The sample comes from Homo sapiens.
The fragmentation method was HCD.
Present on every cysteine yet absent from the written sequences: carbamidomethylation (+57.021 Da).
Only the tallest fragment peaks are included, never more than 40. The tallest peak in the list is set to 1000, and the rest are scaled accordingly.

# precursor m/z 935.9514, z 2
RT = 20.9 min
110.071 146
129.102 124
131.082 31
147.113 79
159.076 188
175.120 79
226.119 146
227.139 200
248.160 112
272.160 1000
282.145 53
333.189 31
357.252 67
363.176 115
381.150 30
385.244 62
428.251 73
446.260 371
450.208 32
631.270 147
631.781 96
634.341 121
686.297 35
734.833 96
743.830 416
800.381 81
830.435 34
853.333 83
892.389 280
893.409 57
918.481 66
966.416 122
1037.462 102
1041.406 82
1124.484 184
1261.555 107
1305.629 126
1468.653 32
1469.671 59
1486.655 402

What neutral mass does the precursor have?
In daltons, 1869.888, from (m/z − 1.00728) × 2.

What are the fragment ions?
110.071: H immonium, 129.102: y(1)-H2O, 131.082: a(2), 147.113: y(1), 159.076: b(2), 226.119: internal-PQ, 248.160: y(2), 272.160: b(3), 357.252: a(4), 363.176: internal-PQH, 385.244: b(4), 428.251: y(4)-H2O, 446.260: y(4), 450.208: internal-PQHS, 631.270: y(12)++, 634.341: y(6), 686.297: y(13)-H2O++, 734.833: y(14)-H2O++, 743.830: y(14)++, 800.381: y(15)++, 966.416: y(9), 1037.462: y(10), 1124.484: y(11), 1261.555: y(12), 1468.653: y(14)-H2O, 1486.655: y(14)

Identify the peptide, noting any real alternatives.
SALIPQHSAGCDSTPTTK
How sure: 99%
Competing matches: n/a

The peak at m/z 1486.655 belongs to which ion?
For m/z 1486.655, the assignment is y(14): the last 14 residues (PQHSAGCDSTPTTK), charge 1+.

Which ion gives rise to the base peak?
What appears at m/z 272.160 is b(3), namely the first 3 residues (SAL), charge 1+.